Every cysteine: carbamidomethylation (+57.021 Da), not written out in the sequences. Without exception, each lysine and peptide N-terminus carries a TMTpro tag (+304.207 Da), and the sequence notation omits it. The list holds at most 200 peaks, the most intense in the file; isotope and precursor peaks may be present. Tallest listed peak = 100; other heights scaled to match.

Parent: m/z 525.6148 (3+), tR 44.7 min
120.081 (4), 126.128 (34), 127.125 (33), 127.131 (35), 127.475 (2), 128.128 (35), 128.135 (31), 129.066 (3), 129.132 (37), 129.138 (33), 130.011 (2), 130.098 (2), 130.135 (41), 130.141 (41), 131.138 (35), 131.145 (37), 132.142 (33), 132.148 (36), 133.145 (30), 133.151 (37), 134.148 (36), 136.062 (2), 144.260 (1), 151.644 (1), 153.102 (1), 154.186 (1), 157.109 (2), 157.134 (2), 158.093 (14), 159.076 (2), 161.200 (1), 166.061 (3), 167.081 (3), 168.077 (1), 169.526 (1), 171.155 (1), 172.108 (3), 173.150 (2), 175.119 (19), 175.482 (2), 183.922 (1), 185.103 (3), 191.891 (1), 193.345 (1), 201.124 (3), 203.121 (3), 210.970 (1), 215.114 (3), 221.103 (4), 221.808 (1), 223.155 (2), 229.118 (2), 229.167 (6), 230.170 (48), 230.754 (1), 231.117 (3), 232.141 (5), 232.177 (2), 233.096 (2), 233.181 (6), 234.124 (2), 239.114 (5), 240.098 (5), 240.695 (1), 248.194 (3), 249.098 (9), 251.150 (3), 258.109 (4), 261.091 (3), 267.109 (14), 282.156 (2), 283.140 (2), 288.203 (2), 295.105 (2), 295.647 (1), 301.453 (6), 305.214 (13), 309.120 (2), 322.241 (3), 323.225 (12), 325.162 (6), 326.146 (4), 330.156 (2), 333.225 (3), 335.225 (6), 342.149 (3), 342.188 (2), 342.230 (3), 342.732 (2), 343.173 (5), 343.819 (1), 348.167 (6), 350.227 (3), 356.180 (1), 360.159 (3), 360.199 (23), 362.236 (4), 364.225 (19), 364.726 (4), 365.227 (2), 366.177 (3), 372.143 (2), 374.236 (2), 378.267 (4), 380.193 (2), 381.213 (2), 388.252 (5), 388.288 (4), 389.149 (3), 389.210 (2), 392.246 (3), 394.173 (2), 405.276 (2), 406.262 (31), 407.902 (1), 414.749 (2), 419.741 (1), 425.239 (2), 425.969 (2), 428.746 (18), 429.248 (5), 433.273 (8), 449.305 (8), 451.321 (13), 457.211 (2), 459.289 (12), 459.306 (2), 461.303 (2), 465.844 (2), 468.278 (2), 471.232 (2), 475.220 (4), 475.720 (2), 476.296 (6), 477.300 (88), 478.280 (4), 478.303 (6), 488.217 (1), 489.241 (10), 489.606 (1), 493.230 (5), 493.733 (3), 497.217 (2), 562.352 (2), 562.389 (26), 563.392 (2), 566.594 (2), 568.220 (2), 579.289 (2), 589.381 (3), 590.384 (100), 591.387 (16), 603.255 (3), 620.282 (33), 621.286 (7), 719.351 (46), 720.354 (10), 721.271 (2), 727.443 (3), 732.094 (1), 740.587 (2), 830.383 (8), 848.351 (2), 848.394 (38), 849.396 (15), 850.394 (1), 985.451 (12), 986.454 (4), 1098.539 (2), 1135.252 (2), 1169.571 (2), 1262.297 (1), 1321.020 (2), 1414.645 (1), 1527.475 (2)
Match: TAIHEVMEQGR, probability 99%
Mods: only the fixed ones
Molecular formula: C60[13C]7H112N18[15N]2O21S
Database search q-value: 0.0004
Fragment assignments: reporter ion = 126.13 | reporter ion = 127.13 | reporter ion = 127.13 | reporter ion = 128.13 | reporter ion = 128.14 | reporter ion = 129.13 | reporter ion = 129.14 | reporter ion = 130.14 | reporter ion = 130.14 | reporter ion = 131.14 | reporter ion = 131.15 | reporter ion = 132.14 | reporter ion = 132.15 | reporter ion = 133.15 | reporter ion = 133.15 | reporter ion = 134.15 | y1-H2O = 157.11 | y1-NH3 = 158.09 | y1 = 175.12 | int(EV-CO) = 201.12 | int(VM-CO) = 203.12 | y2-NH3 = 215.11 | int(IH-CO) = 223.16 | int(EV) = 229.12 | int(VM) = 231.12 | y2 = 232.14 | int(ME-CO) = 233.10 | int(HE-CO) = 239.11 | int(EQ-H2O) = 240.10 | int(HE-H2O) = 249.10 | int(IH) = 251.15 | int(EQ) = 258.11 | int(ME) = 261.09 | int(HE) = 267.11 | intact tag = 305.21 | int(EVM-H2O) = 342.15 | y3-H2O = 342.19 | y3-NH3 = 343.17 | int(HEV-H2O) = 348.17 | int(EVM) = 360.16 | y3 = 360.20 | b4++ = 364.23 | b4++ iso1 = 364.73 | b4++ iso2 = 365.23 | int(HEV) = 366.18 | a1 = 378.27 | int(IHE) = 380.19 | int(MEQ) = 389.15 | b1 = 406.26 | b5-H2O++ = 419.74 | b5++ = 428.75 | b5++ iso1 = 429.25 | a2 = 449.31 | b2-H2O = 459.29 | y4-H2O = 471.23 | b2 = 477.30 | b6++ = 478.28 | b2 iso1 = 478.30 | int(VMEQ) = 488.22 | y4 = 489.24 | y8++ = 493.23 | y8++ iso1 = 493.73 | int(HEVM) = 497.22 | a3 = 562.39 | a3 iso1 = 563.39 | b3 = 590.38 | b3 iso1 = 591.39 | y5-NH3 = 603.26 | y5 = 620.28 | y5 iso1 = 621.29 | y6 = 719.35 | y6 iso1 = 720.35 | b4 = 727.44 | y7-H2O = 830.38 | y7 = 848.39 | y7 iso1 = 849.40 | y7 iso2 = 850.39 | y8 = 985.45 | y8 iso1 = 986.45 | y9 = 1098.54 | y10 = 1169.57

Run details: The sample under study is from Mus musculus. Conditions of this sample: run type: fraction series; material: leukemia cells from xenograft; health: CRLF2-rearranged Ph-like B-cell acute lymphoblastic leukemia; treatment: ruxolitinib in vivo; extract: TiO2 phosphopeptide enrichment; mixed channels: ruxolitinib 0, 3, 7, 28, 56 days in two xenograft models; fraction: 12. Protein cleavage by trypsin. Instrument used: Q Exactive HF. Fragmentation used: HCD.